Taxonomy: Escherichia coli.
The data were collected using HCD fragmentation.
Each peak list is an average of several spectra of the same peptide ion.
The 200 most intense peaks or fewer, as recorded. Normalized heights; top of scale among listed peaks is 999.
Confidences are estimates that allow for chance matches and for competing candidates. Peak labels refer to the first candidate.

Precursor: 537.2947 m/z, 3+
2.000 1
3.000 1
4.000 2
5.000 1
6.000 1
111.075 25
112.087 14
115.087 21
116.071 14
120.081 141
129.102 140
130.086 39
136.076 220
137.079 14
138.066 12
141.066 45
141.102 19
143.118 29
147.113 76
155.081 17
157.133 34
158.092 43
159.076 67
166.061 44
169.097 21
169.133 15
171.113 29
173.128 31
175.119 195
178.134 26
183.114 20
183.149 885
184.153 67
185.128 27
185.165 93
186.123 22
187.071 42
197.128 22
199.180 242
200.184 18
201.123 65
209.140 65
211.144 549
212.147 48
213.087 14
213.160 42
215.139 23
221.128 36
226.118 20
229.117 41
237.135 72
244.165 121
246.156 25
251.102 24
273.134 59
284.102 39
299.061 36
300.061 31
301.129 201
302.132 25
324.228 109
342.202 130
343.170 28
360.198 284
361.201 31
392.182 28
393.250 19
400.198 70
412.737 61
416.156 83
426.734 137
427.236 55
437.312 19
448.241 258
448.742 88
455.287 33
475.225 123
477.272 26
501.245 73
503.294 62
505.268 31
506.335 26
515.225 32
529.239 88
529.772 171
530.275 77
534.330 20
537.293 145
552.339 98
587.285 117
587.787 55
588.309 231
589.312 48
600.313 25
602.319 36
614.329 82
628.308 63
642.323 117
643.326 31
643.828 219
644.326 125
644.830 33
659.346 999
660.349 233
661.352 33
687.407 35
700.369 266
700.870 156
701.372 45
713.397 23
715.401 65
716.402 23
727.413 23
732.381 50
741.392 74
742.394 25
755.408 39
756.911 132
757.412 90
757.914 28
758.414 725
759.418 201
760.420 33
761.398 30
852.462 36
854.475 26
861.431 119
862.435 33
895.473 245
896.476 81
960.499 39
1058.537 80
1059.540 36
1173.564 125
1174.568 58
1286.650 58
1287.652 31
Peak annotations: y1 (175.119), y2 (246.156), y3 (360.198), y4 (475.225), y5 (588.309), y6 (659.346), y7 (758.414), y8 (895.473), y8^2 (448.241), y9 (1058.537), y9^2 (529.772), y10 (1173.564), y10^2 (587.285), y11 (1286.650), y11^2 (643.828), y12^2 (700.369), y13^2 (756.911), b2 (211.144), b3 (324.228), b4 (437.312), b5 (552.339), b6 (715.401), b7 (852.462), b7^2 (426.734), y1-17 (158.092), y3-17 (343.170), y6-17 (642.323), y7-17 (741.392), b5-18 (534.330), a2 (183.149), a6 (687.407), precursor^3 (537.293), internal-VA-28 (143.118), internal-AL-28 (157.133), internal-VA (171.113), internal-AL (185.128), internal-LD-28 (201.123), internal-HV-28 (209.140), internal-LD (229.117), internal-HV (237.135), internal-YH-28 (273.134), internal-YH (301.129), internal-ILD (342.202), internal-LDY (392.182), internal-YHV (400.198), internal-DYH (416.156), internal-LILD (455.287), internal-ILDY (505.268), internal-DYHV (515.225), internal-LDYH (529.239), Imm-R-17 (112.087), Imm-Y (136.076), Imm-Y 13C (137.079), a2 13C (184.153), b2 13C (212.147), internal-YH 13C (302.132), y3 13C (361.201), b7^2 13C (427.236), y8^2 13C (448.742), y9^2 13C (530.275), y10^2 13C (587.787), y5 13C (589.312), y6-17 13C (643.326), y11^2 13C (644.326), y11^2 13C2 (644.830), y6 13C (660.349), y6 13C2 (661.352), y12^2 13C (700.870), y12^2 13C2 (701.372), b6 13C (716.402), y7-17 13C (742.394), y13^2 13C (757.412), y13^2 13C2 (757.914), y7 13C (759.418), y7 13C2 (760.420), y8 13C (896.476), y9 13C (1059.540), y10 13C (1174.568), y11 13C (1287.652)
Candidate: PLILDYHVALDNAR
Probability correct: 99%
Backbone bonds with an ion: 13 of 13 | Order not fixed by the main ion series: none